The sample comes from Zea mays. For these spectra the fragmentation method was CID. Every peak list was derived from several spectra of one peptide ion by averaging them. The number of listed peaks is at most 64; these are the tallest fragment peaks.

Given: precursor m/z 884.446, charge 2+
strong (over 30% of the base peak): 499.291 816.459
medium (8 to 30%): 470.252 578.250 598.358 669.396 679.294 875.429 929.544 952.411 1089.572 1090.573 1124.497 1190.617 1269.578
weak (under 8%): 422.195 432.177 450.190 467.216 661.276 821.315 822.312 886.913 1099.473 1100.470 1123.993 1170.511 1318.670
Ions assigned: 499.291 is y5 | 598.358 is y6 +V | 669.396 is y7 +A | 816.459 is y8 +F | 929.544 is y9 +I | 1089.572 is y10 +C[Carbamidomethyl] | 1190.617 is y11 +T | 1318.670 is y12 +Q | 450.190 is b5 | 578.250 is b6 +Q | 679.294 is b7 +T | 952.411 is b9 +C[Carbamidomethyl]I | 1099.473 is b10 +F | 1170.511 is b11 +A | 1269.578 is b12 +V | 432.177 is b5-H2O | 661.276 is b7-H2O | 821.315 is b8-H2O | 422.195 is a5 | 875.429 is precursor-H2O++ | 1090.573 is y10 isotope | 1100.470 is b10 isotope
Match: AGGTYQTC[Carbamidomethyl]IFAVPGVAR
Probability correct: 99%
Mods: carbamidomethylation on C8
Formula: C78H122N22O23S
Cleavages seen: 8 of 16